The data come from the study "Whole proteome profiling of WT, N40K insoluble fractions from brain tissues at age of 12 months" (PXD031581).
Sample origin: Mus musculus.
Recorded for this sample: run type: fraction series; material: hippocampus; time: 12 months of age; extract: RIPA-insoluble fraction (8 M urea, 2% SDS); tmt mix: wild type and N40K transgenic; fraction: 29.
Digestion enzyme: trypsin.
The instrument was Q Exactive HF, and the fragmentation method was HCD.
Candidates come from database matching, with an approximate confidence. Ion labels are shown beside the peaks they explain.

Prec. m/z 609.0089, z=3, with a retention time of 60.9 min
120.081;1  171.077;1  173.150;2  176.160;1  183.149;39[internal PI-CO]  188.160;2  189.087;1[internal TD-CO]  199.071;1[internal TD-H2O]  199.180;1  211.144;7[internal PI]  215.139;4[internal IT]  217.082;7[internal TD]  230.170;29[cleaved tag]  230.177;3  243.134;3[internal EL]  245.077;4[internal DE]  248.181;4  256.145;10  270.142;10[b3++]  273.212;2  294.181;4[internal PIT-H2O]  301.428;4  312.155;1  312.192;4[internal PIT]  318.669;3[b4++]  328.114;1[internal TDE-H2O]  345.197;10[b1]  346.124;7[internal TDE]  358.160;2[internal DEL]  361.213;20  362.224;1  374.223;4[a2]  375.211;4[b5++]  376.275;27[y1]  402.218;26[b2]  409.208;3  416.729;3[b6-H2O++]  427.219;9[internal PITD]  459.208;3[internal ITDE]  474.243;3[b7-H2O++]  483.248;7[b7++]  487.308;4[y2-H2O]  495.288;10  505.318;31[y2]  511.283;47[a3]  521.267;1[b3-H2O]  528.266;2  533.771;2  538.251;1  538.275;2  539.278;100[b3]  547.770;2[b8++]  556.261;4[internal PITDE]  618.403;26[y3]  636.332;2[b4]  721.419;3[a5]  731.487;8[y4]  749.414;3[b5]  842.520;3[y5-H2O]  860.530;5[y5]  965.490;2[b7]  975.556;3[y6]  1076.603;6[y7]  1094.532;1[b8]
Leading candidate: [TMT6plex]-DGHPITDELLEK[TMT6plex] (prob. 99%)
Formula: C75[13C]8H135N17[15N]2O26; Calculated mass: 1824.0035 Da; Precursor mass error: +0.8 ppm; Bonds covered: 11 of 11; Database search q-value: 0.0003; Protein match: Neurolysin, mitochondrial (Nln, Q91YP2); Protein positions: 551-562; Observed mass: 1824.005 Da